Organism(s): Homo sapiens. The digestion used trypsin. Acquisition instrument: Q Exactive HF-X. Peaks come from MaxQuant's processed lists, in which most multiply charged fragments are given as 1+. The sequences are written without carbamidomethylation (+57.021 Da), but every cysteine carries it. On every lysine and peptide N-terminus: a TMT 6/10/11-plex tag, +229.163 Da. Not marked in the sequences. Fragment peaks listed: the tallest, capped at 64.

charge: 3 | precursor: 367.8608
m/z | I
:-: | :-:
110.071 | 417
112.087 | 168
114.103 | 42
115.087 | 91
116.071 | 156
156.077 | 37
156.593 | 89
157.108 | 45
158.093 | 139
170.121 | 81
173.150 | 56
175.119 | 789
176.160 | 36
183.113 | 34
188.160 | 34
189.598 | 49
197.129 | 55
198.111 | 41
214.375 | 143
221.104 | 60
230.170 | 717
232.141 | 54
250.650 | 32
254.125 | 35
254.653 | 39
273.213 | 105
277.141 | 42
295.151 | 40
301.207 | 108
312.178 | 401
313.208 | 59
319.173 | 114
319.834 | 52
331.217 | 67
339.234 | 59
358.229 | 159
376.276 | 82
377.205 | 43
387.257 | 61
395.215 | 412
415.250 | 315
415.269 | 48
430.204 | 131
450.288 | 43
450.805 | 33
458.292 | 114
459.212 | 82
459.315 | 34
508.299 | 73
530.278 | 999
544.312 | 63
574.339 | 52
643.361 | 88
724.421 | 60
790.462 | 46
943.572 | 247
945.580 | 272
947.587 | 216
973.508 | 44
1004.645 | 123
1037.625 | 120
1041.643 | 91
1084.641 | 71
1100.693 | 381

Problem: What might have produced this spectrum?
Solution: {"AGGDLM(+15.99)HR": "confident"}

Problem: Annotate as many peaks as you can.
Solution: 110.071 is Imm-H; 112.087 is Imm-R-NH3; 156.593 is y2 2+; 157.108 is y1-H2O; 158.093 is y1-NH3; 175.119 is y1; 230.170 is intact tag; 273.213 is a1; 295.151 is y2-NH3; 301.207 is b1; 312.178 is y2; 358.229 is b2; 387.257 is a3; 395.215 is y3-CH4SO; 415.250 is b3; 459.212 is y3; 508.299 is y4-CH4SO; 530.278 is b4; 643.361 is b5

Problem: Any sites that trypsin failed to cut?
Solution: Zero missed sites.

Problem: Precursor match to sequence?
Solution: By calculation the m/z is 367.8606, which means an error of +0.5 ppm.